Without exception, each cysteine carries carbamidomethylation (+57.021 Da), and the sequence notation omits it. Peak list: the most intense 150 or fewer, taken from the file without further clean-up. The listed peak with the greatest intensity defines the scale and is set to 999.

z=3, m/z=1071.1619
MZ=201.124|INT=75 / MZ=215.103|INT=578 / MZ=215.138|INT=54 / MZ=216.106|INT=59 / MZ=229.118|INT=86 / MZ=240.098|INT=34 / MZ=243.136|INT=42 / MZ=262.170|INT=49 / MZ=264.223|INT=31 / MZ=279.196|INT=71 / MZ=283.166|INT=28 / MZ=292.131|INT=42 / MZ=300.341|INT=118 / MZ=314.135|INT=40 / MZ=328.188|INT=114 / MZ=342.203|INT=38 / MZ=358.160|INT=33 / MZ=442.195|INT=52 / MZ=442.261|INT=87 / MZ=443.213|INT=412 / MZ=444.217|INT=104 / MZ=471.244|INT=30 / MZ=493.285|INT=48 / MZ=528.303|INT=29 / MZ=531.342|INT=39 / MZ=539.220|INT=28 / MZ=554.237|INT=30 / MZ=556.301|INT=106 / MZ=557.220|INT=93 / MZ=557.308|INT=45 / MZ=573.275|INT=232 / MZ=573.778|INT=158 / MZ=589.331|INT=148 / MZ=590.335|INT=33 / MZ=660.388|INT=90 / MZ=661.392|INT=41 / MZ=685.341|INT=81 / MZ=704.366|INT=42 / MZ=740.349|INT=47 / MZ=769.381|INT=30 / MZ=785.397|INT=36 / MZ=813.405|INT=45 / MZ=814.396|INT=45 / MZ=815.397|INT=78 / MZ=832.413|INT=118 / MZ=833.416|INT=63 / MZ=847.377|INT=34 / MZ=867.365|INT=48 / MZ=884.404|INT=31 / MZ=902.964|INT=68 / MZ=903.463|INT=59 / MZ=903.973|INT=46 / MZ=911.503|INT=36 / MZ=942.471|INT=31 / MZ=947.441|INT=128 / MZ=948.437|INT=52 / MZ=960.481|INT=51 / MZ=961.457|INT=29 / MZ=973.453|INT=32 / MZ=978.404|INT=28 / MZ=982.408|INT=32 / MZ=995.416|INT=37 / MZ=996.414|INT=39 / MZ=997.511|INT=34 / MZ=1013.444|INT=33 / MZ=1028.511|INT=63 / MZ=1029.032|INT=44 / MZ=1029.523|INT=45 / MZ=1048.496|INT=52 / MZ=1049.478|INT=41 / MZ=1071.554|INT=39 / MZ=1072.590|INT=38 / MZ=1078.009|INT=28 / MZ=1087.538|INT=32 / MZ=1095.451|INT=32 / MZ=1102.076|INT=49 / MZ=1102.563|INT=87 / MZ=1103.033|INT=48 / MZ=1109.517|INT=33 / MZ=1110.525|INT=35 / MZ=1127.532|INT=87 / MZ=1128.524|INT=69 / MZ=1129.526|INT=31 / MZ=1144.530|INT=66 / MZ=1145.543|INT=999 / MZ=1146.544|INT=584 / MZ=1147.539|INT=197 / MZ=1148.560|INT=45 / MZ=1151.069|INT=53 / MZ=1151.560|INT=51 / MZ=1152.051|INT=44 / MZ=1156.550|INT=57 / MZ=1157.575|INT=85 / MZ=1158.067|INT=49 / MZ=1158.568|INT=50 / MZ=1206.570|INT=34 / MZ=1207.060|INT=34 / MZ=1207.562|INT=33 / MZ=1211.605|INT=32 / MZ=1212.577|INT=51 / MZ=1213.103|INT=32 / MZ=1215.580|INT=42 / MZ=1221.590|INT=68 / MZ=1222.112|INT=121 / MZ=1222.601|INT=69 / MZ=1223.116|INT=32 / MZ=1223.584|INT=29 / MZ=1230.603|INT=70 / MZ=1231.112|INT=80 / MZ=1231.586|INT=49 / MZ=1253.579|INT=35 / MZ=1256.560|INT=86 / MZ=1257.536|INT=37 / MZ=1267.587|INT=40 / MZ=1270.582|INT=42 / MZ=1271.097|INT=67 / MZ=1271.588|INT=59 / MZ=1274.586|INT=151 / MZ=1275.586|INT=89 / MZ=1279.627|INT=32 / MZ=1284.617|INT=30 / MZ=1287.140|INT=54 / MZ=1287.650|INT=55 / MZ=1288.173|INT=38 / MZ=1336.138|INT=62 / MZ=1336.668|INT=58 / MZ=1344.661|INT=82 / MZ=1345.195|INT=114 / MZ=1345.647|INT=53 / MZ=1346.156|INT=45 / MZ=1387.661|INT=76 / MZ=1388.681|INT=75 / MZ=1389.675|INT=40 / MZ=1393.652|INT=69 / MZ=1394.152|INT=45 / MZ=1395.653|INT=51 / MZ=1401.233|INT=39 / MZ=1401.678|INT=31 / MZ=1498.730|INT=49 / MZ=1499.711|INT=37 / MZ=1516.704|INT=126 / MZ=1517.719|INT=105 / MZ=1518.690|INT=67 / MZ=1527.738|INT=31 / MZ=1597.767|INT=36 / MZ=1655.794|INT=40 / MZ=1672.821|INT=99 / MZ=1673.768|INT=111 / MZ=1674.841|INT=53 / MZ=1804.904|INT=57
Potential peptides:
* DVLDIEQFS(+79.97)T(+79.97)VK(+4.03)GVELEPTDQDFYQK(+4.03) (high)
Modifications: phosphorylation on S9, phosphorylation on T10, a SILAC label on K12 and a SILAC label on K26
Error: +3.1 ppm
Intensity explained: 61%
Bond coverage: 20 of 25
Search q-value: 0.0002
Source protein: G protein-coupled receptor kinase 6 (GRK6, P43250)
Observed mass: 3210.464 Da
Order not shown by the fragments: D1-V2, S9-V11, G13-V14, Q25-K26
Peaks accounted for:
201.124  int LD-28
215.103  b2
215.138  int IE-28
216.106  b2 isotope
229.118  int LD
243.136  int IE
262.170  y2-17
279.196  y2
292.131  int YQ
314.135  int PTD
328.188  b3
342.203  int LDI
358.160  int DIE
442.195  int PTDQ
442.261  y3
443.213  b4
444.217  b4 isotope
471.244  int LDIE
528.303  a5
556.301  b5
557.220  int PTDQD
557.308  b5 isotope
573.275  y9^2
573.778  y9^2 isotope
589.331  y4
590.335  y4 isotope
685.341  b6
704.366  y5
813.405  b7
814.396  y6-18
815.397  y6-17
832.413  y6
833.416  y6 isotope
902.964  y15^2
903.463  y15^2 isotope
903.973  y15^2 2nd isotope
942.471  b8-18
947.441  y7
948.437  y7 isotope
960.481  b8
1048.496  y8
1127.532  y9-18
1145.543  y9
1146.544  y9 isotope
1147.539  y9 2nd isotope
1151.069  y19-98^2
1256.560  y10-18
1274.586  y10
1275.586  y10 isotope
1336.138  y22-98^2
1387.661  y11
1393.652  y23-98^2
1394.152  y23-98^2 isotope
1498.730  b13-98
1499.711  y12-17
1516.704  y12
1517.719  y12 isotope
1597.767  b14-98
1655.794  y14-17
1672.821  y14
1804.904  y15

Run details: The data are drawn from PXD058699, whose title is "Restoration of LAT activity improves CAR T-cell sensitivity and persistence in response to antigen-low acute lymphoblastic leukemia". This one is from Homo sapiens. The sample: strain: Jurkat (CD22BBz CAR clone) co-incubated with NALM6; material: cells; time: 15 min co-incubation; extract: phosphopeptides (TiO2 and Fe-NTA enrichment); fraction: high pH fraction 6. Proteins were subjected to digestion with trypsin. Instrument: Q Exactive HF-X (fragmentation by HCD).